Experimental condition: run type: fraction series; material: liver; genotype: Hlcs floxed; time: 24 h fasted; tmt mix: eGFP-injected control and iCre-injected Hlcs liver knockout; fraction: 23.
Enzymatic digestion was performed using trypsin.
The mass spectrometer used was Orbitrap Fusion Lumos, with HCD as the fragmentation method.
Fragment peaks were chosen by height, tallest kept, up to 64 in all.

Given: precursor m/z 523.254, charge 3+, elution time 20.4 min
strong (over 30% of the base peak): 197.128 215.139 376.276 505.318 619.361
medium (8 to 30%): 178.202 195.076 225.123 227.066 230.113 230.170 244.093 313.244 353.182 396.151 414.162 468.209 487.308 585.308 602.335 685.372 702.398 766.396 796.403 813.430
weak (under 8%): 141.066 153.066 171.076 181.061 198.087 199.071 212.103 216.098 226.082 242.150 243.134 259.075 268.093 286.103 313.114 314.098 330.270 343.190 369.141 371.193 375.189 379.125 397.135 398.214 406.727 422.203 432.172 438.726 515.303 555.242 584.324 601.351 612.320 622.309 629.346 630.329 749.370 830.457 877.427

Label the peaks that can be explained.
376.276 (y1 +K(tmt)) | 505.318 (y2 +E) | 619.361 (y3 +N) | 766.396 (y4 +M(ox)) | 243.134 (b2 +EL) | 371.193 (b3 +Q) | 487.308 (y2-18) | 601.351 (y3-18) | 602.335 (y3-17) | 702.398 (y4-64) | 749.370 (y4-17) | 375.189 (y4-17^2) | 830.457 (y5-64) | 877.427 (y5-17) | 438.726 (y5-18^2) | 225.123 (b2-18) | 353.182 (b3-18) | 468.209 (b4-18) | 555.242 (b5-18) | 215.139 (a2) | 212.103 (int(TQ-18)) | 216.098 (int(QD-28)) | 230.113 (int(TQ)) | 242.150 (int(LQ)) | 244.093 (int(QD)) | 432.172 (int(QDST)) | 230.170 (tag ion)

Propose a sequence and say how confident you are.
ELQDSTQM(ox)NEK(tmt) (99%)

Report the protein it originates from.
Cullin-2 (Cul2, Q9D4H8), residues 598 to 608.

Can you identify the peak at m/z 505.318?
m/z 505.318 is due to y2, that is, the last 2 residues (EK), charge 1+.